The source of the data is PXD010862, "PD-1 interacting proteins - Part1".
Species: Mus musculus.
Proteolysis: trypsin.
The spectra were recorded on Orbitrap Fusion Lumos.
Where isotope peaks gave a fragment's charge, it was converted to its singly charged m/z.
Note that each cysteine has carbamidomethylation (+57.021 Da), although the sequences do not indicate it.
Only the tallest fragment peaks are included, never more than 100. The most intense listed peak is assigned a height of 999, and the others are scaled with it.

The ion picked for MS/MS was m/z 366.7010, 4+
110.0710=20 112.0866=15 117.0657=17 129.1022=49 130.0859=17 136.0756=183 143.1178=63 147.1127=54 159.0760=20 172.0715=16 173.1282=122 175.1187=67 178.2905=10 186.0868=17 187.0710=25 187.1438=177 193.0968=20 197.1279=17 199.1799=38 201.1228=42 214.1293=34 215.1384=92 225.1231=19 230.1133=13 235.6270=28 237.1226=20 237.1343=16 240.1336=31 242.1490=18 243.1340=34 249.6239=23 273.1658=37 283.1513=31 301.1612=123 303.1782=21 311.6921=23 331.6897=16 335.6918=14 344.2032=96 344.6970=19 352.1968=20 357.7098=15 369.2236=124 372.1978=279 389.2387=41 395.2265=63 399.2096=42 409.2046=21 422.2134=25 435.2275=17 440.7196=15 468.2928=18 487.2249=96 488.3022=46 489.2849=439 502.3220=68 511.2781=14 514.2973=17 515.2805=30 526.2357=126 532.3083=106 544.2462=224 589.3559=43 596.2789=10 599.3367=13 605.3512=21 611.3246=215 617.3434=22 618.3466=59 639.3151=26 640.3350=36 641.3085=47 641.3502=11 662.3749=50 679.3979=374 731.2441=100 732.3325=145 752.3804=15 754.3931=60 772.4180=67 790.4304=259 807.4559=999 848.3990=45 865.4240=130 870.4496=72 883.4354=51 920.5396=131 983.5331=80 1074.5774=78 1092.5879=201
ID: RGSADGLQGPRPPR (99%)
Calculated monoisotopic mass: 1462.7753 Da
Mass error: -0.3 ppm
Matched intensity: 58%
Bond coverage: 10 of 13
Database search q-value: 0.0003
Source protein: Programmed cell death protein 1 (Pdcd1, Q02242)
Neutral mass: 1462.775 Da
Residues whose order the peaks leave open: R1-G2, P10-R11
Fragment matches:
ion	m/z
y7	807.4559
y9²⁺	489.2849
y6	679.3979
b4	372.1978
y7-NH3	790.4304
b6	544.2462
y10	1092.5879
y8	920.5396
b6-H2O	526.2357
y3	369.2236
b3	301.1612
b5	487.2249
a4	344.2032
y10-H2O	1074.5774
y1	175.1187
y6-NH3	662.3749
a3	273.1658
b2	214.1293
b3-H2O	283.1513
b7-H2O	639.3151
AD internal	187.0710
y5²⁺	311.6921
y5-NH3²⁺	303.1782
y5-NH3	605.3512
y3-NH3	352.1968
SA internal	159.0760
LQ internal	242.1490
QG internal	186.0868
y6-NH3²⁺	331.6897
Imm-R-NH3	112.0866